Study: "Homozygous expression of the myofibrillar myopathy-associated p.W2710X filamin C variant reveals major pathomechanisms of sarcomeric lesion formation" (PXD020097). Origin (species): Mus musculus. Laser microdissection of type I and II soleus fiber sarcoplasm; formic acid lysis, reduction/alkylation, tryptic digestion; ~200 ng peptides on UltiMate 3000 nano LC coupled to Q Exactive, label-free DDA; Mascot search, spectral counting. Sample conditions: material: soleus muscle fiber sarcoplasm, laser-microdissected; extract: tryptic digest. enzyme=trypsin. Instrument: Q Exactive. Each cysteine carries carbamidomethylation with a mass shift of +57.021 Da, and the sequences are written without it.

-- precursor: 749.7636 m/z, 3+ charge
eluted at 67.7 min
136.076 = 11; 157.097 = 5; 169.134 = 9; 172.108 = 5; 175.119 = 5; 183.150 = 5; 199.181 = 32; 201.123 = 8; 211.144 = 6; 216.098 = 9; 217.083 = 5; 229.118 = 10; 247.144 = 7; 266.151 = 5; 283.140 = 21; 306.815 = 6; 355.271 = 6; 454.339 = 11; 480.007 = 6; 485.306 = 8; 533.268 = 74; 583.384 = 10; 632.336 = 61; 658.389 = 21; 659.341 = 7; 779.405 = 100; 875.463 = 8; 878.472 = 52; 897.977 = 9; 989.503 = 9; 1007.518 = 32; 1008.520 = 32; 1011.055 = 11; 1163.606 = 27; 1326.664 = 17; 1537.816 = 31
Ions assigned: 175.119 y1+, 533.268 y5+, 632.336 y6+, 779.405 y7+, 878.472 y8+, 1007.518 y9+, 1163.606 y11+, 1326.664 y12+, 1011.055 y18++, 355.271 b3+, 454.339 b4+, 583.384 b5+, 989.503 y9-H2O+, 169.134 b3-H2O++, 199.181 a2+, 157.097 internal GV, 183.150 internal PL-CO, 201.123 internal VE-CO, 211.144 internal PL, 229.118 internal VE, 247.144 internal VF, 485.306 internal KVEK, 659.341 internal PLYGVE, 136.076 imm. Y, 1008.520 y9+ 13C
Peptide call: LIKVEKPLYGVEVFVGETAR
Confidence: secure
Alternatives: none close
Chemical formula: C105H171N25O29; Calculated monoisotopic mass: 2246.2675 Da; Error: +0.7 ppm; Intensity explained: 81%; Backbone bonds with an ion: 12 of 19; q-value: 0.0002; From protein: Titin (Ttn, A2ASS6); Residues: 13539-13558; Stretches of unproven order: K6-L8, G10-V11, G16-A19